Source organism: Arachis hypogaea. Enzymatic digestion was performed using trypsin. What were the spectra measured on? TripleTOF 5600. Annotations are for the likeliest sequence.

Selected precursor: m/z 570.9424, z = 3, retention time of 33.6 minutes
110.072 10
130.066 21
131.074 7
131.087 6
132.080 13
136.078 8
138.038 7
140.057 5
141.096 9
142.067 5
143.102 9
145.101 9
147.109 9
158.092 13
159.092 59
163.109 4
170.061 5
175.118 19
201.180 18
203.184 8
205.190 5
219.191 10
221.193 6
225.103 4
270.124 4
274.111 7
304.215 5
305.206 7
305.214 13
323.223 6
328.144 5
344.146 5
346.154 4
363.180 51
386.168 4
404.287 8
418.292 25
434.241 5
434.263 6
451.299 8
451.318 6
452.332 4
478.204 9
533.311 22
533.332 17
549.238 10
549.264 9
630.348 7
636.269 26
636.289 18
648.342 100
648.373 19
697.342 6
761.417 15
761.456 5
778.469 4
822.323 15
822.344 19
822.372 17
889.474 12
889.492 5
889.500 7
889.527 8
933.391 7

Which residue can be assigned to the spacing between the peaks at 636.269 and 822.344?
Here the gap is 186.075, a match for tryptophan (W) with its residue mass of 186.079.

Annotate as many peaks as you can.
175.118 y1 +R
363.180 y3 +GM
478.204 y4 +D
549.238 y5 +A
636.269 y6 +S
822.344 y7 +W
418.292 b1 +[iTRAQ8plex]-I
533.332 b2 +D
648.342 b3 +D
761.417 b4 +L
889.492 b5 +Q
158.092 y1-NH3
346.154 y3-NH3
933.391 y8-NH3
630.348 b3-H2O
274.111 int(WS)
344.146 int(DDL)
159.092 Imm-W
305.206 intact tag

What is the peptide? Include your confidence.
1) [iTRAQ8plex]-IDDLQWSADGMR | confident, 99%